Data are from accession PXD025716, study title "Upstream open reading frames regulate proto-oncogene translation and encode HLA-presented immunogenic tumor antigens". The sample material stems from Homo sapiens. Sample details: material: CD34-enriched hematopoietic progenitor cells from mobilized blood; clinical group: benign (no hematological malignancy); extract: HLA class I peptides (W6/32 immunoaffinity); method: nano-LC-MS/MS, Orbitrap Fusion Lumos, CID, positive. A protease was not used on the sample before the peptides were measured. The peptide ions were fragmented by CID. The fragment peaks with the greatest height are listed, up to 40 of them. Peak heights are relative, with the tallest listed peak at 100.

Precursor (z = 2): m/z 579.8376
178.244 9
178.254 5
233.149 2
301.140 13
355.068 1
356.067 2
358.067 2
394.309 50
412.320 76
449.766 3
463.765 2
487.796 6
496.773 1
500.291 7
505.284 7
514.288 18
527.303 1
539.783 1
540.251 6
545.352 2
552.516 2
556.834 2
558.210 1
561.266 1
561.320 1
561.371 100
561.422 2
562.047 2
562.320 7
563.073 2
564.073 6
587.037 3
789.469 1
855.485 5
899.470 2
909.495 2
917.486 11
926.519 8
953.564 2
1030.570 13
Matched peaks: 233.149: y_2 +TL | 917.486: y_7 | 1030.570: y_8 +I | 545.352: b_4 | 855.485: b_6 +YF | 926.519: b_7 +A | 463.765: b_7²⁺ | 514.288: b_8²⁺ +T | 899.470: y_7-H2O | 909.495: b_7-NH3 | 505.284: b_8-H2O²⁺
Sequences that fit:
* KIFRYFATL, firm, 99%
Calculated monoisotopic mass: 1157.6597 Da
Backbone bonds with an ion: 6 of 8
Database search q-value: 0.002
Species: Homo sapiens
Measured neutral mass: 1157.661 Da
Order not shown by the fragments: F3-R4, Y5-F6